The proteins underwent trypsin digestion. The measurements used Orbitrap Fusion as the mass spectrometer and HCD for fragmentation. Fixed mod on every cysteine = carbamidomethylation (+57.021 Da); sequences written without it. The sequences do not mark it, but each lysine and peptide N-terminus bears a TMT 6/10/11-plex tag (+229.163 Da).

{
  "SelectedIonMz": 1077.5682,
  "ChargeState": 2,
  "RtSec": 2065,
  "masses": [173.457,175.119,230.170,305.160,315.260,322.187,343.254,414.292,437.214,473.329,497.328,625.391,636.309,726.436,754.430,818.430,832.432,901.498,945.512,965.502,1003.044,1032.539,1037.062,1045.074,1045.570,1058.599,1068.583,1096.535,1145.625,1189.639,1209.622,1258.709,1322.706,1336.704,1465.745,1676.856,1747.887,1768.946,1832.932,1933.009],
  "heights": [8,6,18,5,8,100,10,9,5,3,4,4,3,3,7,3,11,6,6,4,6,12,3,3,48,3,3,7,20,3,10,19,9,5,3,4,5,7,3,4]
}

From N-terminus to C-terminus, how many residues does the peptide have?
17 residues.

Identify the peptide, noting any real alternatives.
LAM[+15.9949]QEFMILPVGAAN[+0.9840]FR (confident, 99%)

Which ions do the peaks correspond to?
175.119	y(1)
230.170	tag ion
305.160	y(2)-NH3
315.260	a(1)
322.187	y(2)
343.254	b(1)
414.292	b(2)
437.214	y(3)
497.328	b(3)-CH4SO
625.391	b(4)-CH4SO
636.309	y(6)
754.430	b(5)-CH4SO
818.430	b(5)
832.432	y(8)
901.498	b(6)-CH4SO
945.512	y(9)
965.502	b(6)
1032.539	b(7)-CH4SO
1045.570	p-CH4SO 2+
1058.599	y(10)
1096.535	b(7)
1145.625	b(8)-CH4SO
1189.639	y(11)
1209.622	b(8)
1258.709	b(9)-CH4SO
1322.706	b(9)
1336.704	y(12)
1465.745	y(13)
1676.856	y(15)-CH4SO
1747.887	y(16)-CH4SO
1768.946	b(15)-CH4SO
1832.932	b(15)

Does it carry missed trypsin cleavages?
Zero missed sites.

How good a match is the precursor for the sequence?
m/z (calc) = 1077.5681; error = +0.1 ppm.

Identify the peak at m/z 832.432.
The peak at m/z 832.432 belongs to y(8), i.e. the last 8 residues (PVGAANFR), charge 1+.

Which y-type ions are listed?
y1, y2, y3, y6, y8, y9, y10, y11, y12 and y13.